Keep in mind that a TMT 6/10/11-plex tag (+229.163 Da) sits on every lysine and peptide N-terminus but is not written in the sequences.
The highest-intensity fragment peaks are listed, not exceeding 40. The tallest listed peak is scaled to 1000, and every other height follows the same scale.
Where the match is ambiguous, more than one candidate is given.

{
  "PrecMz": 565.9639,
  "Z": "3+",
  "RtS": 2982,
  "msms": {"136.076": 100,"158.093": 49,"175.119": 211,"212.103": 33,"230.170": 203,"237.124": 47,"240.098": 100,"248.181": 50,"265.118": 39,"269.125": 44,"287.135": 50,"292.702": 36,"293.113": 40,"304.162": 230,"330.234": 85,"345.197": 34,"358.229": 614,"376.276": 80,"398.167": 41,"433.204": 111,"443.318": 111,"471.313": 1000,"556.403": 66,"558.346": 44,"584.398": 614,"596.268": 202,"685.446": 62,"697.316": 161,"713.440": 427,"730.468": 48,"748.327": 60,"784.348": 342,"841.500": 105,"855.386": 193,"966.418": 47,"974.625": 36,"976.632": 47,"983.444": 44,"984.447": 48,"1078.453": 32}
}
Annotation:
- y1 +R, 175.119
- y2 +E, 304.162
- y3 +E, 433.204
- y4 +Y, 596.268
- y5 +T, 697.316
- y6 +S, 784.348
- y7 +A, 855.386
- y8 +Q, 983.444
- b1 +Q, 358.229
- b2 +L, 471.313
- b3 +L, 584.398
- b4 +E, 713.440
- b5 +Q, 841.500
- y1-NH3, 158.093
- y2-NH3, 287.135
- y8-NH3, 966.418
- a1, 330.234
- a2, 443.318
- a3, 556.403
- a4, 685.446
- TY-CO internal, 237.124
- TY internal, 265.118
- YE internal, 293.113
- Y immonium, 136.076
- cleaved tag, 230.170
- y8 M+1, 984.447
Call: QLLEQASTYEER - 0.99
Formula: C70[13C]4H119N18[15N]O26
Mass error: +1.2 ppm
Bonds covered: 11 of 11
Observed mass: 1694.870 Da
Order not fixed by the main ion series: none

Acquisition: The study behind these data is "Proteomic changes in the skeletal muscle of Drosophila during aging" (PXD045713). Material from Drosophila melanogaster was analysed. Sample details: run type: fraction series; strain: w1118; material: thorax (skeletal muscle), male; mixed conditions: age 1 week and 8 weeks; fraction: 14. The digesting enzyme was trypsin. Fragmentation was carried out by HCD, with Orbitrap Fusion as the instrument.